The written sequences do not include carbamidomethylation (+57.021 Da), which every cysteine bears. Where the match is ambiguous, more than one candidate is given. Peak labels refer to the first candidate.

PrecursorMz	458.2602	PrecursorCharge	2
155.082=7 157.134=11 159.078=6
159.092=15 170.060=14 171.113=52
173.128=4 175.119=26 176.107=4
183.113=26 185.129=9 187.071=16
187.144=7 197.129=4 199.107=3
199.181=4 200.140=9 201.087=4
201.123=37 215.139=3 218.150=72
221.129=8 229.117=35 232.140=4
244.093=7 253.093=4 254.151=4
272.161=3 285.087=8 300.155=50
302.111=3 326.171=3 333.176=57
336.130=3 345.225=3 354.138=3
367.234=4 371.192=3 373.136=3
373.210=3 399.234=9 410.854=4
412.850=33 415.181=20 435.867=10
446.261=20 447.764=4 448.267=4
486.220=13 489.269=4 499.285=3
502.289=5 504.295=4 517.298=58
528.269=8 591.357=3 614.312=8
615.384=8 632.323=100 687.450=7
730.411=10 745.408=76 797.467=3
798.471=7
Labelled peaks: y2 (218.150), y3 (333.176), y4 (446.261), y5 (517.298), y6 (632.323), y7 (745.408), y7^2+ (373.210), b2 (171.113), y2-H2O (200.140), y2-NH3 (201.123), y5-H2O (499.285), y6-H2O (614.312), int. AL-CO (157.134), int. DA-CO (159.078), int. AL (185.129), int. DA (187.071), int. LD (229.117), int. LDA (300.155), int. ALDA (371.192), int. DALD (415.181)
Best hit: GLLDALDAK [99%]
Modifications: none; Molecular formula: C40H70N10O14; Calculated monoisotopic mass: 914.5073 Da; Error: -1.6 ppm; Bond coverage: 6 of 8; Source protein: Trigger factor (tig, Q5LR43); Position in protein: 291-299; Organism: Ruegeria pomeroyi

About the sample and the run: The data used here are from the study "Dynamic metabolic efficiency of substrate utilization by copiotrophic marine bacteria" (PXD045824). Organisms in this study: Alteromonas macleodii and Ruegeria pomeroyi DSS-3. Sample details: strain: DSS-3; material: cells; medium: acetate. Peptides were generated by digestion with trypsin. Measured on Orbitrap Fusion.